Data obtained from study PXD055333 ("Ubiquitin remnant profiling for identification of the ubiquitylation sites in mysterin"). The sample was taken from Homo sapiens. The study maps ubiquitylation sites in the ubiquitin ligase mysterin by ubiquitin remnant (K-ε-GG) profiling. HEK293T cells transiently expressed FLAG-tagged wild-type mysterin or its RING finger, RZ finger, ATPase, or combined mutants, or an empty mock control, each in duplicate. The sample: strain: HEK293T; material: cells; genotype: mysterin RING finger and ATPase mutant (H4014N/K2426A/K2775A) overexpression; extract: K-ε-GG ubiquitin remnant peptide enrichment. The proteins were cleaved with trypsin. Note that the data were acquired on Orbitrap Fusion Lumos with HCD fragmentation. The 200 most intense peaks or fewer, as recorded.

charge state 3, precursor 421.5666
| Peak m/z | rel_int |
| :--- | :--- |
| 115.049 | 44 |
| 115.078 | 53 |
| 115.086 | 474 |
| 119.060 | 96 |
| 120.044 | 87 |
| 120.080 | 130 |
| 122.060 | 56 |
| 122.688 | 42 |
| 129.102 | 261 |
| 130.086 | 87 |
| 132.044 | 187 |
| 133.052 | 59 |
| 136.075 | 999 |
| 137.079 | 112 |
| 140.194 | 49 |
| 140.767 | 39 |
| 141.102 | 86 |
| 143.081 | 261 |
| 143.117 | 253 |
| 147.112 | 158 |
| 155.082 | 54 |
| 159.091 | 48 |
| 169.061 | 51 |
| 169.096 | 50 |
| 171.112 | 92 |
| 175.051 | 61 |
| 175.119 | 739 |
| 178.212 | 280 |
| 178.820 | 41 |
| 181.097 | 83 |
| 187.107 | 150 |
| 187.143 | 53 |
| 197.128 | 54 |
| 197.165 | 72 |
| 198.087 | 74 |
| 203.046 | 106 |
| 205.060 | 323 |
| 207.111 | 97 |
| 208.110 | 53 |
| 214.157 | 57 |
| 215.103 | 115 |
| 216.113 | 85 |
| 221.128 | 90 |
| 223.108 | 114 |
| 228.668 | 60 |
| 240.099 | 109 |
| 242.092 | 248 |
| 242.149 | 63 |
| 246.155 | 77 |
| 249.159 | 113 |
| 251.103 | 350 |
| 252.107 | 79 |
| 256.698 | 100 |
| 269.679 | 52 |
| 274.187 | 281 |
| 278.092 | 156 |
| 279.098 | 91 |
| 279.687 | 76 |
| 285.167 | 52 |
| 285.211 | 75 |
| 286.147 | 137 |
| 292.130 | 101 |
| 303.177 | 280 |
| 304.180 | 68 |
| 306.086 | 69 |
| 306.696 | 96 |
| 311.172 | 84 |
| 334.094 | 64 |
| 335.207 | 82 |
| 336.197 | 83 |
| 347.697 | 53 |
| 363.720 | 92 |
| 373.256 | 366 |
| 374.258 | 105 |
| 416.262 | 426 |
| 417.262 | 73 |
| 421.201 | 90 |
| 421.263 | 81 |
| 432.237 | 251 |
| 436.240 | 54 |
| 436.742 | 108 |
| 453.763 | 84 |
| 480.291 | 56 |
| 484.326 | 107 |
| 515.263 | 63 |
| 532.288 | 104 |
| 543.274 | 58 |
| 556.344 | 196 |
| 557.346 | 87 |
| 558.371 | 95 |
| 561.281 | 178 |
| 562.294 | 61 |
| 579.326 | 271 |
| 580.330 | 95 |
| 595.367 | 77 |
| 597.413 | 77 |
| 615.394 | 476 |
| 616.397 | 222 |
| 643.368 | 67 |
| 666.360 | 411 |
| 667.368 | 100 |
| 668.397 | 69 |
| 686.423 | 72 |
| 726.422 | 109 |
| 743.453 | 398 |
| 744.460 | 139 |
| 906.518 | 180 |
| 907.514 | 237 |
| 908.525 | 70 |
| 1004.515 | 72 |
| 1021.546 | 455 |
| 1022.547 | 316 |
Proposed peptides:
  AAVDYQK[GG]VVR 99%
Mods: a diglycine remnant of ubiquitin on K7 | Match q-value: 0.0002 | Protein: S-adenosylmethionine synthase isoform type-2 (MAT2A, P31153) | Position in protein: 75-84 | Organism: Homo sapiens
Peak assignments: Y immonium = 136.075 | y1 = 175.119 | y4 = 615.394 | a2 = 115.086 | y7 = 1021.546 | y5 = 743.453 | y3 = 373.256 | y7 isotope = 1022.547 | y2 = 274.187 | b2 = 143.081 | y4 isotope = 616.397 | y6 = 906.518 | y5 isotope = 744.460 | Y immonium isotope = 137.079 | y5-NH3 = 726.422 | y3 isotope = 374.258 | y5-NH3++ = 363.720 | y6++ = 453.763 | y7-NH3 = 1004.515 | b3 = 242.149 | a3 = 214.157